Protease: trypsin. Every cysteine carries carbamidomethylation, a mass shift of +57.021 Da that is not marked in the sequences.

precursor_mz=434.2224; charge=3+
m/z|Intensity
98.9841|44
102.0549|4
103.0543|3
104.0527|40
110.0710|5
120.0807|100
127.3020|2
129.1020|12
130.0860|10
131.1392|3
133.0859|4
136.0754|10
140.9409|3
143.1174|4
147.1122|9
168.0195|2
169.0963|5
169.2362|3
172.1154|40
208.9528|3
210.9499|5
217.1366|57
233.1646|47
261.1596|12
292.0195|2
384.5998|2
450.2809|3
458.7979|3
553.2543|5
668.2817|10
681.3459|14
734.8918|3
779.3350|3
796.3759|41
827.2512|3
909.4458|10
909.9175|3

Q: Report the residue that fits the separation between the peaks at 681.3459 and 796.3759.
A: gap=115.0300; residue=aspartate (D); residue mass=115.0269

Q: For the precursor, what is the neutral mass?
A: 1299.645 Da = 3 × (m/z − 1.00728).

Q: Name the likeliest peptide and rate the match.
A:
1) MIFIDACFRK (98%)

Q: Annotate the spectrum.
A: y1 147.1122 | y3 450.2809 | y5 681.3459 | y6 796.3759 | y7 909.4458 | y1-H2O 129.1020 | y1-NH3 130.0860 | a2 217.1366 | int IF-CO 233.1646 | int IF 261.1596 | M immonium 104.0527 | F immonium 120.0807

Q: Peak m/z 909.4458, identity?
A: m/z 909.4458 is assigned as y7, that is, the last 7 residues (IDACFRK), charge 1+.